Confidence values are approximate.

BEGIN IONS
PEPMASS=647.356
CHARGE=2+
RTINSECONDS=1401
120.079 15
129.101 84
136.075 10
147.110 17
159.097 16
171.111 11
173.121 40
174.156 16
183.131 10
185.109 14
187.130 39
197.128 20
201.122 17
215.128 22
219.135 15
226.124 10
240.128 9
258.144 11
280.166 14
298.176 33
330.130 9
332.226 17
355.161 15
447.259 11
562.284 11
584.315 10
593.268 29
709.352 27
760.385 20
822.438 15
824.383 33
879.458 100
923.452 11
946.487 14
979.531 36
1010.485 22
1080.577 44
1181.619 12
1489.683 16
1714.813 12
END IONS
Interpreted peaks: 147.110 y1; 332.226 y3; 447.259 y4; 562.284 y5; 709.352 y6; 822.438 y7; 879.458 y8; 129.101 y1-H2O; 197.128 b2-H2O; 298.176 b3-H2O; 258.144 TVG internal; 120.079 Imm-F
Candidates: {"LTTVGLFDDGKK": "very strong, 99%"}
Molecular formula: C58H96N14O19
Bonds covered: 7 of 11
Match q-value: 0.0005
Neutral mass: 1292.697 Da
Peptide ends: one end was not made by the enzyme
Residues whose order the peaks leave open: L1-V4, G10-K11

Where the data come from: Peptides were produced with trypsin as the protease.